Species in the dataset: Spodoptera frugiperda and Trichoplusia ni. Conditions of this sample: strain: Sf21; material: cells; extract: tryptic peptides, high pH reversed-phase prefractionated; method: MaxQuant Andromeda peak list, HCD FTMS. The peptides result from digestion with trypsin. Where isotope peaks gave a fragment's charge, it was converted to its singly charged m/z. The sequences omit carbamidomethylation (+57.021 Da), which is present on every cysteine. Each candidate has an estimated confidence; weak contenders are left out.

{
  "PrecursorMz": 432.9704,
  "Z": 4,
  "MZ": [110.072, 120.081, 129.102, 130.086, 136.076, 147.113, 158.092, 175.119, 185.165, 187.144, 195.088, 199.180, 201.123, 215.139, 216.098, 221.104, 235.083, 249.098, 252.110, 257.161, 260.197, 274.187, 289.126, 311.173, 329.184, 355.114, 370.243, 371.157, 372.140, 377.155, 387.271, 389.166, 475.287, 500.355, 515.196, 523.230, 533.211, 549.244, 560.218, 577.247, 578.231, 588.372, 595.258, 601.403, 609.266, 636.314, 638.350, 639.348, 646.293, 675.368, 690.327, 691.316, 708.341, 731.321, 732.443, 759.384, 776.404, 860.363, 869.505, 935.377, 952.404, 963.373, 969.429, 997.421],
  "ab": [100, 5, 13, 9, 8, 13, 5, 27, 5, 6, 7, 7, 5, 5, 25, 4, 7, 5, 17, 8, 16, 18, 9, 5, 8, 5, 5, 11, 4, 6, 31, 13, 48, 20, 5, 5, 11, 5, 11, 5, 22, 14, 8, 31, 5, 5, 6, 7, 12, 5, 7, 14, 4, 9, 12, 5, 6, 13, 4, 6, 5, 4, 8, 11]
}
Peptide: NHHINDEHMTIIVR
Estimated confidence: high, 99%
Modifications: none
Chemical formula: C73H117N25O22S
Monoisotopic mass: 1727.8526 Da
Mass error: -0.0 ppm
Measured neutral mass: 1727.852 Da
Residues the ladder does not order: N1-H2, I4-D6
Assignments: 110.072 immonium H; 387.271 y3; 601.403 y5; 175.119 y1; 500.355 y4; 274.187 y2; 252.110 b2; 860.363 b7; 389.166 b3; 732.443 y6; 997.421 b8; 371.157 b3-H2O; 731.321 b6; 257.161 y2-NH3; 969.429 a8; 195.088 b3²⁺; 235.083 b2-NH3; 187.144 internal TI-CO; 215.139 internal TI; 158.092 y1-NH3; 370.243 y3-NH3; 869.505 y7; 372.140 b3-NH3